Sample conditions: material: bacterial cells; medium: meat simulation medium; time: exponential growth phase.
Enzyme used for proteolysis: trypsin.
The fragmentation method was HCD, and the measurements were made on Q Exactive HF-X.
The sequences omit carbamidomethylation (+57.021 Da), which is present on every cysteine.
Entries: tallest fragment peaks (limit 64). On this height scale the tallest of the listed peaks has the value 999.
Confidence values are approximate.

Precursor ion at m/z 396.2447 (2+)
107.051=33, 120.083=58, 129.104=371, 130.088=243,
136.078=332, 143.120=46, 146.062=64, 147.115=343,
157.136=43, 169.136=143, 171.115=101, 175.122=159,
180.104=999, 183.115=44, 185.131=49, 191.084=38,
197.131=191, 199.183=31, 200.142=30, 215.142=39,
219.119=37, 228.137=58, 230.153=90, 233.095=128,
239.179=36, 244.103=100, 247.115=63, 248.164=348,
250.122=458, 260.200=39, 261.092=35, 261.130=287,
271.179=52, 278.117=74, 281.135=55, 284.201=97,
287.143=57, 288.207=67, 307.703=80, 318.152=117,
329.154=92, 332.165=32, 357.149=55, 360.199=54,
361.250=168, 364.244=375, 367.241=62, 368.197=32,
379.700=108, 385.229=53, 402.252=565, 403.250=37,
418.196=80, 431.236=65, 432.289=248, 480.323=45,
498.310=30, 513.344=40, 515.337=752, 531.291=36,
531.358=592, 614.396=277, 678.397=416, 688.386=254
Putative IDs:
1. LM(ox)VALTK: 0.99
Modifications: oxidation on M2
Chemical formula: C35H66N8O10S
Precursor error: +15.9 ppm
Explained intensity: 44%
Cleavages seen: 6 of 6
Observed mass: 790.475 Da
Order not shown by the fragments: none
Peak assignments:
m/z 129.104: y1-H2O
m/z 130.088: y1-NH3
m/z 147.115: y1
m/z 197.131: b2-CH4SO
m/z 230.153: y2-H2O
m/z 248.164: y2
m/z 261.130: b2
m/z 284.201: VAL internal
m/z 318.152: M(ox)VA internal
m/z 360.199: b3
m/z 361.250: y3
m/z 364.244: p-CH4SO^2
m/z 367.241: b4-CH4SO
m/z 431.236: b4
m/z 432.289: y4
m/z 480.323: b5-CH4SO
m/z 513.344: y5-H2O
m/z 531.358: y5
m/z 614.396: y6-CH4SO
m/z 678.397: y6